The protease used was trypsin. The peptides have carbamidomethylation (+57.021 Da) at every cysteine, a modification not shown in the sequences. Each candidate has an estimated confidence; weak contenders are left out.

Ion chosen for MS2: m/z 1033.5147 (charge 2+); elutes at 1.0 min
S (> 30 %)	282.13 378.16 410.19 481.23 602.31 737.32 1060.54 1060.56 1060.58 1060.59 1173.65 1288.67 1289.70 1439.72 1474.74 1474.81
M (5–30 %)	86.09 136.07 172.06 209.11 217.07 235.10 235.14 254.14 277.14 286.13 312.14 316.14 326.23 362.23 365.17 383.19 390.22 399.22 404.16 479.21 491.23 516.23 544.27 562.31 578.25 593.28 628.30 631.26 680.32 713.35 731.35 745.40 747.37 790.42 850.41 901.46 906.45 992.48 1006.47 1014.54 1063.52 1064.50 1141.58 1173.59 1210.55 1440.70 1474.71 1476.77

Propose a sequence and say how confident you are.
  YVDTLWDIPIIGSTSTER | high, 99%

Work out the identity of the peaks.
* 86.09 = imm. L/I
* 136.07 = imm. Y
* 235.14 = a2
* 378.16 = b3
* 479.21 = b4
* 593.28 = y5
* 680.32 = y6
* 737.32 = y7
* 850.41 = y8
* 1006.47 = b8
* 1060.56 = y10
* 1173.65 = y11
* 1288.67 = y12
* 1474.74 = y13

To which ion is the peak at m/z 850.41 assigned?
The ion y8 gives the peak at m/z 850.41; it corresponds to the last 8 residues (IGSTSTER), charge 1+.

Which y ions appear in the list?
y5, y6, y7, y8, y10, y11, y12 and y13.